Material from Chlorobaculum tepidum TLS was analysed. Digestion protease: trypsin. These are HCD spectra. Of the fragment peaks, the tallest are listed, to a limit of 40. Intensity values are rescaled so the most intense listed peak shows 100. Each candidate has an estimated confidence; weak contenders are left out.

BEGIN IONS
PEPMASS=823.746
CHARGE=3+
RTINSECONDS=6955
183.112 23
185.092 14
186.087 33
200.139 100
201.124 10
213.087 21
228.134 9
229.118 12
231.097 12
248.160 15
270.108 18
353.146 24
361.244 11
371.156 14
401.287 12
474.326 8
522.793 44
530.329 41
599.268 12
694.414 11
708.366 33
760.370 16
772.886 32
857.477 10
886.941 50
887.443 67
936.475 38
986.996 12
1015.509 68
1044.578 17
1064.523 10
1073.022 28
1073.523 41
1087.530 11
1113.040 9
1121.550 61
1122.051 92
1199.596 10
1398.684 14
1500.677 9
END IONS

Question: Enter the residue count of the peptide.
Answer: It has 23 residues.

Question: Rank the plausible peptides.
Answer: NLPDGTVEVEAQGDSGRVDELIR (very strong)

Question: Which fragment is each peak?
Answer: int. TV-H2O (183.112) | int. PD-CO (185.092) | a2 (200.139) | int. TV (201.124) | int. PD (213.087) | b2 (228.134) | int. VE (229.118) | int. PDG (270.108) | int. PDGT (371.156) | y3 (401.287) | y9²⁺ (522.793) | y4 (530.329) | int. PDGTVE (599.268) | y13²⁺ (708.366) | y14²⁺ (772.886) | y16²⁺ (886.941) | y16²⁺ 13C (887.443) | y17²⁺ (936.475) | y18²⁺ (986.996) | y19²⁺ (1015.509) | y9 (1044.578) | y20²⁺ (1073.022) | y20²⁺ 13C (1073.523) | y21-NH3²⁺ (1113.040) | y21²⁺ (1121.550) | y21²⁺ 13C (1122.051) | y11-NH3 (1199.596) | y13-NH3 (1398.684)
Likely also present: GQLDM[+15.9949]DDYGYILTK, 2+, precursor 824.38. Ions: b2 (186.087) | y2 (248.160) | y3 (361.244) | y4 (474.326) | y6 (694.414) | y7 (857.477) | y9 (1087.530)